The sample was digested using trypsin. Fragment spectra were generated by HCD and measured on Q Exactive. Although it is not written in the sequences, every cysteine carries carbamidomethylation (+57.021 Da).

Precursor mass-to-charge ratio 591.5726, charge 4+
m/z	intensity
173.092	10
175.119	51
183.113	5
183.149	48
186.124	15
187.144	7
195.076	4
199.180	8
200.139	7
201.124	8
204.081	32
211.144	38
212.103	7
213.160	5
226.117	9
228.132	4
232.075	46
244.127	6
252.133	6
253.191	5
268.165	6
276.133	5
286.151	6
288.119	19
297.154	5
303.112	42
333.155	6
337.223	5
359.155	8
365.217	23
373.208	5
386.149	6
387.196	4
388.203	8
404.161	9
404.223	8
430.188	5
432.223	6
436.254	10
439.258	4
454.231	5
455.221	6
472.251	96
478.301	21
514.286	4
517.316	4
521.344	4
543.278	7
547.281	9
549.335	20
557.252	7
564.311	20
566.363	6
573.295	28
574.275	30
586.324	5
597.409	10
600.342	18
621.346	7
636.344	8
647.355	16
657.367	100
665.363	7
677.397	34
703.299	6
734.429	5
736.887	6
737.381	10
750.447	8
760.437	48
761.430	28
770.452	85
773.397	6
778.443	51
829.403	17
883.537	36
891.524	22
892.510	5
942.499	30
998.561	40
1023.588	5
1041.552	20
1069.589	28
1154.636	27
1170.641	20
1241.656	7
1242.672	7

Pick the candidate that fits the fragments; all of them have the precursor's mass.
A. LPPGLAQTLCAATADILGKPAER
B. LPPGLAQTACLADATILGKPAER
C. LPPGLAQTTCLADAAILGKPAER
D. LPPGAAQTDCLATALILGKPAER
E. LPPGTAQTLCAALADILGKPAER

A
Matching the b and y ions to the spectrum gives 18 for A, 14 for B, 12 for C, 9 for D and 11 for E.

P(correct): 99%
Peak labels: y1 (175.119), y4 (472.251), y5 (600.342), y6 (657.367), y7 (770.452), y8 (883.537), y9 (998.561), y10 (1069.589), y11 (1170.641), y12++ (621.346), y14++ (736.887), b2 (211.144), b4 (365.217), b5 (478.301), b6 (549.335), b7 (677.397), b8 (778.443), b9 (891.524), y2-H2O (286.151), y4-NH3 (455.221), b8-H2O (760.437), a2 (183.149), a4 (337.223), a6 (521.344), a8 (750.447), int AT (173.092), int GK (186.124), int CA-CO (204.081), int AAT-H2O (226.117), int CA (232.075), int AAT (244.127), int PPG (252.133), int PGL (268.165), int TAD (288.119), int CAA (303.112), int ATAD (359.155), int CAAT (404.161), int PPGLA (436.254), int PPGLAQ (564.311)